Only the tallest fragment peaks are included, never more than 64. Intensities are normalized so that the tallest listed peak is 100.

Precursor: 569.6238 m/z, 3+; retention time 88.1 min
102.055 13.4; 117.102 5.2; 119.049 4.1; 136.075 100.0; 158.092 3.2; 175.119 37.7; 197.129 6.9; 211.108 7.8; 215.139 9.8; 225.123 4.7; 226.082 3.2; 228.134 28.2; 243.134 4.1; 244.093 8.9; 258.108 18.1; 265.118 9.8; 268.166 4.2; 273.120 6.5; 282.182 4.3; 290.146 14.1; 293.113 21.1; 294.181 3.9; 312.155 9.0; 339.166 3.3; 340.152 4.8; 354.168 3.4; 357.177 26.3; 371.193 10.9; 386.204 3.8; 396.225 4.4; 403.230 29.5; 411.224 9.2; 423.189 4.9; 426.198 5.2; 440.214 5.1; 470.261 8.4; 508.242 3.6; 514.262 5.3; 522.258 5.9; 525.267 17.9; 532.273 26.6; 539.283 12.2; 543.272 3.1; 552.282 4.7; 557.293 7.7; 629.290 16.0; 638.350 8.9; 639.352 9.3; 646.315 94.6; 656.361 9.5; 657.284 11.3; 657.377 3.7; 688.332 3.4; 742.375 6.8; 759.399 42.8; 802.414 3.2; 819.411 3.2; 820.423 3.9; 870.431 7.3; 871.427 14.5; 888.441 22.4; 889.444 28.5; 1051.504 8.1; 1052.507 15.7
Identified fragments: 136.075 = Y immonium, 646.315 = y5, 759.399 = y6, 175.119 = y1, 403.230 = y3, 228.134 = b2, 532.273 = y4, 357.177 = b3, 888.441 = y7, 293.113 = internal-YE, 258.108 = internal-QE, 629.290 = y5-NH3, 290.146 = y2, 102.055 = E immonium, 539.283 = b5-H2O, 371.193 = internal-QEL, 215.139 = internal-EL-CO, 265.118 = internal-YE-CO, 656.361 = b6, 244.093 = internal-NE, 638.350 = b6-H2O, 470.261 = b4, 1051.504 = y8, 211.108 = b2-NH3, 557.293 = b5, 870.431 = y7-H2O, 742.375 = y6-NH3, 273.120 = y2-NH3, 514.262 = y4-H2O, 340.152 = b3-NH3, 225.123 = internal-EL-H2O, 243.134 = internal-EL, 386.204 = y3-NH3, 339.166 = b3-H2O, 226.082 = internal-NE-H2O, 158.092 = y1-NH3
Possible identities:
* VQELSVYEINELDR (confident, 99%)
Chemical formula: C74H119N19O27; Calculated monoisotopic mass: 1705.8523 Da; Bonds covered: 12 of 13; Order not shown by the fragments: V1-Q2

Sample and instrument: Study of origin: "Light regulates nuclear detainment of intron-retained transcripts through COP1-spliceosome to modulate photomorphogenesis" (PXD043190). The material is from Arabidopsis thaliana. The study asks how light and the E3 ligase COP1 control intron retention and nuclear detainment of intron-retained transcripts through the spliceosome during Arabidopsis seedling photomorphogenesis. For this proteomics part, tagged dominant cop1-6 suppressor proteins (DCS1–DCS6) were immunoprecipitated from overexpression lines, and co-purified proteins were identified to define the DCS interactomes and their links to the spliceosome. Experimental condition: genotype: DCS3 overexpression (HA tag); treatment: immunoprecipitation bait DCS3 (HA tag). The digest was prepared with trypsin. Recorded with HCD fragmentation (instrument: Orbitrap Fusion).